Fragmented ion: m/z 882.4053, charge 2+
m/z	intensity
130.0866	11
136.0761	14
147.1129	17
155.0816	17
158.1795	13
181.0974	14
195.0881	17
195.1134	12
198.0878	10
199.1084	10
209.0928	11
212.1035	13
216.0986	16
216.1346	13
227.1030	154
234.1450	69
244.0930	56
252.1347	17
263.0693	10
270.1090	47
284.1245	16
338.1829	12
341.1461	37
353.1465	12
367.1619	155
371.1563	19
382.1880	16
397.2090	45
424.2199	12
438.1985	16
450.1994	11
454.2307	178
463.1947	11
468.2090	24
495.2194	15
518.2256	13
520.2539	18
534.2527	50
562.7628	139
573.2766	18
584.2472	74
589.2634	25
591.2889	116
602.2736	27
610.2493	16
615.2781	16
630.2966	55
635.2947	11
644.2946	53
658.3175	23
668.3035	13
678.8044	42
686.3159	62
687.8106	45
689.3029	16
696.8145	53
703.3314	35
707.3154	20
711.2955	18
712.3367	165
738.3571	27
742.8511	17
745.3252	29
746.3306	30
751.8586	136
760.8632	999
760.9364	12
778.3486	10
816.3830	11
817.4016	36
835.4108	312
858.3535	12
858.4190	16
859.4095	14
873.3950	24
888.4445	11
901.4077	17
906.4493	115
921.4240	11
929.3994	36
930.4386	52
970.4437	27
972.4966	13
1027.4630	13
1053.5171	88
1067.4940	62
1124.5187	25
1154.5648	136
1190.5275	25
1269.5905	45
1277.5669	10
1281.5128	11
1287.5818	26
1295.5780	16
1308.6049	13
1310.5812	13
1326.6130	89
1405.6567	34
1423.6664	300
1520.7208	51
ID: GGEPPGDTFAPFHGYSK
Certainty: very strong
Competing matches: none found
Molecular formula: C81H110N20O25; Calculated monoisotopic mass: 1762.7951 Da; Intensity explained: 77%; Bonds covered: 14 of 16; Precursor neutral mass: 1762.796 Da; Order not shown by the fragments: G1-E3
Explained peaks:
* 130.0866 = y1-NH3
* 136.0761 = imm. Y
* 147.1129 = y1
* 155.0816 = internal PG
* 195.0881 = internal HG
* 195.1134 = internal PP
* 199.1084 = internal EP-CO
* 209.0928 = internal EP-H2O
* 216.0986 = a3
* 216.1346 = y2-H2O
* 227.1030 = internal EP
* 234.1450 = y2
* 244.0930 = b3
* 252.1347 = internal PPG
* 270.1090 = internal PGD
* 284.1245 = internal GEP
* 341.1461 = b4
* 367.1619 = internal PPGD
* 371.1563 = internal PGDT
* 382.1880 = internal PFH
* 397.2090 = y3
* 438.1985 = b5
* 454.2307 = y4
* 468.2090 = internal PPGDT
* 495.2194 = b6
* 518.2256 = internal PGDTF
* 573.2766 = y5-H2O
* 589.2634 = internal PGDTFA
* 591.2889 = y5
* 602.2736 = internal PFHGY
* 610.2493 = b7
* 615.2781 = internal PPGDTF
* 635.2947 = y11++
* 689.3029 = internal PFHGYS
* 703.3314 = y13-H2O++
* 711.2955 = b8
* 712.3367 = y13++
* 738.3571 = y6
* 751.8586 = y14-H2O++
* 760.8632 = y14++
* 816.3830 = y15-H2O++
* 817.4016 = y7-H2O
* 835.4108 = y7
* 873.3950 = p-H2O++
* 888.4445 = y8-H2O
* 901.4077 = a10
* 906.4493 = y8
* 929.3994 = b10
* 1053.5171 = y9
* 1154.5648 = y10
* 1269.5905 = y11
* 1308.6049 = y12-H2O
* 1310.5812 = b13
* 1326.6130 = y12
* 1405.6567 = y13-H2O
* 1423.6664 = y13
* 1520.7208 = y14

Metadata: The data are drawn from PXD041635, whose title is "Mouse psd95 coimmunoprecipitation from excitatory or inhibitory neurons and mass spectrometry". Sample: Mus musculus. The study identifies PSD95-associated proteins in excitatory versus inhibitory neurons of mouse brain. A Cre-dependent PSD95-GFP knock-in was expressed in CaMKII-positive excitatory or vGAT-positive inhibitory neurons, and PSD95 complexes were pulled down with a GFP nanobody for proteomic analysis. Enzyme used for proteolysis: trypsin. Setup: LTQ, HCD.